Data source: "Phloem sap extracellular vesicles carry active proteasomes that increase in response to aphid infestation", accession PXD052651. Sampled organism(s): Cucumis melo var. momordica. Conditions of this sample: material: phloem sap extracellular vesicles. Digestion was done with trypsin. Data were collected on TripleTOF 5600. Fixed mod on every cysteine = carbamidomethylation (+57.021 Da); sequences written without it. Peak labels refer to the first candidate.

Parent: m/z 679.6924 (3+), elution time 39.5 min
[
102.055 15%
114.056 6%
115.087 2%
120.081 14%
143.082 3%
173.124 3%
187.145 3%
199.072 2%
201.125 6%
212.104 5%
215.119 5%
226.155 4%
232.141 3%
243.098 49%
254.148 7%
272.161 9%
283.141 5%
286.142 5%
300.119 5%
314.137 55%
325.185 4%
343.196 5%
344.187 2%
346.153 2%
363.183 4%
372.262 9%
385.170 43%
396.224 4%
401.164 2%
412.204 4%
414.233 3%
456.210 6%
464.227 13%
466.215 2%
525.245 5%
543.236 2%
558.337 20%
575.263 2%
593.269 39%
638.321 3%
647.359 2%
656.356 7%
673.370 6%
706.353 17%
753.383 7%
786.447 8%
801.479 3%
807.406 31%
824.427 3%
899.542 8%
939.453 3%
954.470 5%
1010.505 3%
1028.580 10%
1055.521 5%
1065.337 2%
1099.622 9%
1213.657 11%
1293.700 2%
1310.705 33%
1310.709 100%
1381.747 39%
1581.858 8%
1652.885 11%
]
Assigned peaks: 1310.709 (y11), 314.137 (b3), 243.098 (b2), 385.170 (b4), 1381.747 (y12), 558.337 (y4), 102.055 (Imm-E), 1652.885 (y15), 1213.657 (y10), 1028.580 (y8), 272.161 (ASL internal), 1099.622 (y9), 372.262 (y3), 1581.858 (y14), 786.447 (y6), 899.542 (y7), 254.148 (ASL-H2O internal), 114.056 (b1), 456.210 (b5), 201.125 (SL internal), 673.370 (y5), 283.141 (APN internal), 212.104 (PN internal), 286.142 (a3), 343.196 (AASL internal), 396.224 (LAPN internal), 226.155 (PK internal), 824.427 (b9), 638.321 (b7-H2O), 143.082 (AA internal), 115.087 (AA-CO internal), 543.236 (b6), 1293.700 (y11-NH3)
Best hit: [+42.0106]-AEAAASLAPNAELLDWPKK, probability 99%
Formula: C92H145N23O29 | Theoretical neutral mass: 2036.0579 Da | Matched intensity: 67% | Bonds covered: 16 of 18 | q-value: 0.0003 | Source protein: Lactoylglutathione lyase (E5676_scaffold255G006420, A0A5D3CNL5) | Species: Cucumis melo | Neutral mass: 2036.055 Da | Order taken from the database: P17-K19